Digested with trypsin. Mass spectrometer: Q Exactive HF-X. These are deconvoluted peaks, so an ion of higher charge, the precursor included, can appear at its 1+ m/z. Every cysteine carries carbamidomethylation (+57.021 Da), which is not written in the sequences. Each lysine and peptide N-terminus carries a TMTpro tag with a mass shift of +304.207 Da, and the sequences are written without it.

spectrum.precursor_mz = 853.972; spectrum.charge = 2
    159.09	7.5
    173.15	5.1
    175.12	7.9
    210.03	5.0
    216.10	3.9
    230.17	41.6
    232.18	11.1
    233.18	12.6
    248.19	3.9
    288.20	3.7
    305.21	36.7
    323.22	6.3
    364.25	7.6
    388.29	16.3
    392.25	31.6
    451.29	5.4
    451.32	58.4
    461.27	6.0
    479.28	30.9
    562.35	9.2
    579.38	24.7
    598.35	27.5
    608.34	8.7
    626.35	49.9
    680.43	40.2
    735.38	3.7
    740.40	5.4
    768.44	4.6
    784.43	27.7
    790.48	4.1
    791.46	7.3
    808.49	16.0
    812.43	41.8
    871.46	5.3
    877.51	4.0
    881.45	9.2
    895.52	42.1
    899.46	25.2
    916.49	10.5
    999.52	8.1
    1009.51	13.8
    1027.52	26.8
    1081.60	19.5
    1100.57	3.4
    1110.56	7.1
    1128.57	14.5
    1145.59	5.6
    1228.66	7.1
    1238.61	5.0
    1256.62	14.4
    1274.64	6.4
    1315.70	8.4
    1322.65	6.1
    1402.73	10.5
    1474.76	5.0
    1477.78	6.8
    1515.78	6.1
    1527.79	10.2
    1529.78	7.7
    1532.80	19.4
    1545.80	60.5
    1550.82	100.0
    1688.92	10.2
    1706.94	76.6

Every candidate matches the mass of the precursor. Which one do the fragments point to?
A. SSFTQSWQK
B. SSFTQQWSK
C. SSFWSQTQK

Option C.

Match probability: 99%
Fragment annotation: 1706.94: prec, 451.32: y1, 626.35: b3, 895.52: y5, 812.43: b4, 680.43: y3, 305.21: cleaved tag, 392.25: b1, 479.28: b2, 784.43: a4, 598.35: a3, 1027.52: b6, 899.46: b5, 579.38: y2, 1081.60: y6, 808.49: y4, 1128.57: b7, 1256.62: b8, 1009.51: b6-H2O, 881.45: b5-H2O, 562.35: y2-NH3, 608.34: b3-H2O, 1315.70: y8, 999.52: a6, 364.25: a1, 159.09: Imm-W, 791.46: y4-NH3, 1110.56: b7-H2O, 1228.66: y7, 461.27: b2-H2O, 451.29: a2, 871.46: a5, 1238.61: b8-H2O, 790.48: y4-H2O, 877.51: y5-H2O, 216.10: internal-SQ, 1100.57: a7